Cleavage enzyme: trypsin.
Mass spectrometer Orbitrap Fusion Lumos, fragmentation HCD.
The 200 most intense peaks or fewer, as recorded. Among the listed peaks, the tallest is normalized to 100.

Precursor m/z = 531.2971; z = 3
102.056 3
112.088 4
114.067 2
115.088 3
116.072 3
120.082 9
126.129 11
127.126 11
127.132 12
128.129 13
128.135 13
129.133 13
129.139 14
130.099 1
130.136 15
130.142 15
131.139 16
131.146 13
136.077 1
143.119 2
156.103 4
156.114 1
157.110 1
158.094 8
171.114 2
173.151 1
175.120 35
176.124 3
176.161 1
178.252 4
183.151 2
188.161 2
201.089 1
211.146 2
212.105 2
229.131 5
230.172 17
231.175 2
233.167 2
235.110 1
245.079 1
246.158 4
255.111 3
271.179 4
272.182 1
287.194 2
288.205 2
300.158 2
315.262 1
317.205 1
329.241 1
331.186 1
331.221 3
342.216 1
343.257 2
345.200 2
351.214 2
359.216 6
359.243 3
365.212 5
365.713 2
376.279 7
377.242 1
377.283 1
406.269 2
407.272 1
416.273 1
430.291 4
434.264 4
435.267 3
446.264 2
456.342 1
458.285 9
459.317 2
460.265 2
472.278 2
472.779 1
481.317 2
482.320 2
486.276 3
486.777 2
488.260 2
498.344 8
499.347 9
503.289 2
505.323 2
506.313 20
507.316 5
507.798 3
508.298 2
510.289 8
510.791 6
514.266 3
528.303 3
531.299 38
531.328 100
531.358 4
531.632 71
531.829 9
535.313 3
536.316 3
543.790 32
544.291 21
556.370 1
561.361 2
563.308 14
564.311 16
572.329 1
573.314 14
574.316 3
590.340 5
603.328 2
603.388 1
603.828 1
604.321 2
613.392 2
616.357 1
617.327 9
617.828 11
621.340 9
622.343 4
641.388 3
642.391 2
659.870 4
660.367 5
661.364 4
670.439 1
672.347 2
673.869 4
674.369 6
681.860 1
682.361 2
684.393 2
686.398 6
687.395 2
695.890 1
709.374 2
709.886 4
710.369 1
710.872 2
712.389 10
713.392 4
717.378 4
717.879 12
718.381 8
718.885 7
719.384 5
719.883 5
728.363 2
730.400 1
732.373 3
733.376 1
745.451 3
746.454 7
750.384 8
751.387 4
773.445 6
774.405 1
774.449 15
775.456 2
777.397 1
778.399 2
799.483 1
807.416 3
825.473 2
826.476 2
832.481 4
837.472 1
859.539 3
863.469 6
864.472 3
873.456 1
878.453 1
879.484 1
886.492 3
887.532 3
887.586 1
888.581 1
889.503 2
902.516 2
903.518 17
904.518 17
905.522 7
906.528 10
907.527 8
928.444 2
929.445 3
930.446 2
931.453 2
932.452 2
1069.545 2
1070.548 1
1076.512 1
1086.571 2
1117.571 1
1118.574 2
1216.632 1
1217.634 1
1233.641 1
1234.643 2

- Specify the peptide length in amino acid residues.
  11 residues.

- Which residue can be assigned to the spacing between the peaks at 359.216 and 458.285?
  The distance between the peaks is 99.069, which fits the residue mass of valine (V), 99.068.

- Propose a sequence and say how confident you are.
  [+229.1629]-EVDRLEDFIAR, firm, 99%

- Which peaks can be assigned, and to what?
  102.056 -> imm E, 112.088 -> imm R-NH3, 120.082 -> imm F, 126.129 -> reporter, 127.126 -> reporter, 127.132 -> reporter, 128.129 -> reporter, 128.135 -> reporter, 129.133 -> reporter, 129.139 -> reporter, 130.136 -> reporter, 130.142 -> reporter, 131.139 -> reporter, 131.146 -> reporter, 157.110 -> y1-H2O, 158.094 -> y1-NH3, 175.120 -> y1, 176.124 -> y1 isotope, 229.131 -> y2-NH3, 230.172 -> tag ion, 231.175 -> tag ion isotope, 245.079 -> int ED, 246.158 -> y2, 331.221 -> a1, 342.216 -> y3-NH3, 359.216 -> b1, 359.243 -> y3, 365.212 -> b4++, 365.713 -> b4++ isotope, 430.291 -> a2, 458.285 -> b2, 486.276 -> b6++, 486.777 -> b6++ isotope, 506.313 -> y4, 507.316 -> y4 isotope, 510.289 -> y8++, 510.791 -> y8++ isotope, 514.266 -> int DRLE, 531.299 -> precursor+++, 531.632 -> precursor+++ isotope, 543.790 -> b7++, 544.291 -> b7++ isotope, 573.314 -> b3, 574.316 -> b3 isotope, 603.328 -> y5-H2O, 617.327 -> b8++, 617.828 -> b8++ isotope, 621.340 -> y5, 622.343 -> y5 isotope, 673.869 -> b9++, 674.369 -> b9++ isotope, 712.389 -> b4-NH3, 713.392 -> b4-NH3 isotope, 732.373 -> y6-H2O, 733.376 -> y6-H2O isotope, 750.384 -> y6, 751.387 -> y6 isotope, 825.473 -> b5-NH3, 826.476 -> b5-NH3 isotope, 863.469 -> y7, 864.472 -> y7 isotope, 1069.545 -> b7-NH3, 1070.548 -> b7-NH3 isotope, 1086.571 -> b7, 1117.571 -> y9-NH3, 1118.574 -> y9-NH3 isotope, 1233.641 -> b8, 1234.643 -> b8 isotope

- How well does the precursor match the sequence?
  The error is +7.9 ppm relative to the theoretical m/z of 531.2929.

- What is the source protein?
  ABC transporter related (Dhaf_3134, B8G096), residues 268 to 278.

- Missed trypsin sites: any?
  Yes: after R4 (1 in all).

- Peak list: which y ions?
  y1, y2, y3, y4, y5, y6, y7 and y8.